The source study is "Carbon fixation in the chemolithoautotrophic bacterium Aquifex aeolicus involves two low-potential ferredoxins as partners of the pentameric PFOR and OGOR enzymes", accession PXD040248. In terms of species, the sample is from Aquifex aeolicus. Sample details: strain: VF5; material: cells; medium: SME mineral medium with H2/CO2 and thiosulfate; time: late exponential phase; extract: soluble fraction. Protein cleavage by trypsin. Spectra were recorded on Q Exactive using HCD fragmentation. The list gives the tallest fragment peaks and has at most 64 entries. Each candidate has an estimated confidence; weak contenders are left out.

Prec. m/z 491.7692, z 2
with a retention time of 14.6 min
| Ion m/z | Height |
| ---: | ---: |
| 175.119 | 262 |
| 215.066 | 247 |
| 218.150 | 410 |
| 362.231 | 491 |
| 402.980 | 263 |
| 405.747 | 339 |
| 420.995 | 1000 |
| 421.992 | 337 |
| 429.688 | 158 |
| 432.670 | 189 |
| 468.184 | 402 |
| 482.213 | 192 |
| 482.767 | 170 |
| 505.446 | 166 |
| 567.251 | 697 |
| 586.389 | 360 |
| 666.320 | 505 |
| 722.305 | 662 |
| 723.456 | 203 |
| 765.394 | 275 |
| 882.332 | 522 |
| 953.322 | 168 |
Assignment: D(cam)SHAVVVAK (75%); (cam)-DSHAVVVAK (15%)
The site of the modification is ambiguous.
Taxon: Aquifex aeolicus
Neutral mass: 981.524 Da
Explained peaks under the best match: b5 at 567.251, b6 at 666.320, y7++ at 362.231, y2 at 218.150, b4 at 468.184, y6 at 586.389, y8++ at 405.747, b7 at 765.394, y7 at 723.456, prec-H2O++ at 482.767